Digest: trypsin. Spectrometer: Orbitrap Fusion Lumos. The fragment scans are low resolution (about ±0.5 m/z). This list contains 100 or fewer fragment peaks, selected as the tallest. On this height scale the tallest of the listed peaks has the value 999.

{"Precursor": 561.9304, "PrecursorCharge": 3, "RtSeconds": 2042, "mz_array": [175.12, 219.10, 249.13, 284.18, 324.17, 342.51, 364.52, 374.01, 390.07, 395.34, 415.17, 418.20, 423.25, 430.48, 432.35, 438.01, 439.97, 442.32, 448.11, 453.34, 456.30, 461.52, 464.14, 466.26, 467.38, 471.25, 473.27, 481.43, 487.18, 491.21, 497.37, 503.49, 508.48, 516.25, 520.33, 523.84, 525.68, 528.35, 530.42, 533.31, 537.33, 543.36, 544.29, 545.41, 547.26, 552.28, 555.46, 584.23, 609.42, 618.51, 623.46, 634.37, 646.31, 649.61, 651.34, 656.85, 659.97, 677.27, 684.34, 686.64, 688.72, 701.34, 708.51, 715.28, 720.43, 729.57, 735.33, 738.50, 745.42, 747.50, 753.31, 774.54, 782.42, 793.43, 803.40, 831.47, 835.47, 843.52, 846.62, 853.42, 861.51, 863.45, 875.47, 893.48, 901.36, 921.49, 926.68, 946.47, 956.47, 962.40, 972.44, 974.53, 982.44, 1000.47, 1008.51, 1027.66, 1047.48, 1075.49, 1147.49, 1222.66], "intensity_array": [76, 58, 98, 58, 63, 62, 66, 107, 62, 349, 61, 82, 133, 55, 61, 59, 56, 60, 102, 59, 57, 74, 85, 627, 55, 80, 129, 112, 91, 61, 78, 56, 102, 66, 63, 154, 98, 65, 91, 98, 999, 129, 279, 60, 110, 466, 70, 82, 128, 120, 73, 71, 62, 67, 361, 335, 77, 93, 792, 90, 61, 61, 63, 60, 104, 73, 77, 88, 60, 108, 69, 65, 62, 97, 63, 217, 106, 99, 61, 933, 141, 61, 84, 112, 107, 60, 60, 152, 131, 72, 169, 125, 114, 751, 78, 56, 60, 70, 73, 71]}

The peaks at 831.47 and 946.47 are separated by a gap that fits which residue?
The observed gap, 115.00, agrees with the residue mass of aspartate (D), 115.03.

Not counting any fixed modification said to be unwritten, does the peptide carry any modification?
Negative.

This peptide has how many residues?
Residues: 15.

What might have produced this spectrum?
AHDVEVSDFFAAGYR - very strong

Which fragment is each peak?
537.33 y5
853.42 b8
684.34 y6
1000.47 b9
466.26 y4
552.28 b5
651.34 b6
395.34 y3
831.47 y7
946.47 y8
423.25 b4
982.44 b9-H2O
508.48 y9-H2O++
738.50 y13++ or b7
418.20 b8-H2O++
175.12 y1
1147.49 b10
324.17 b3
520.33 y5-NH3
467.38 y4 M+1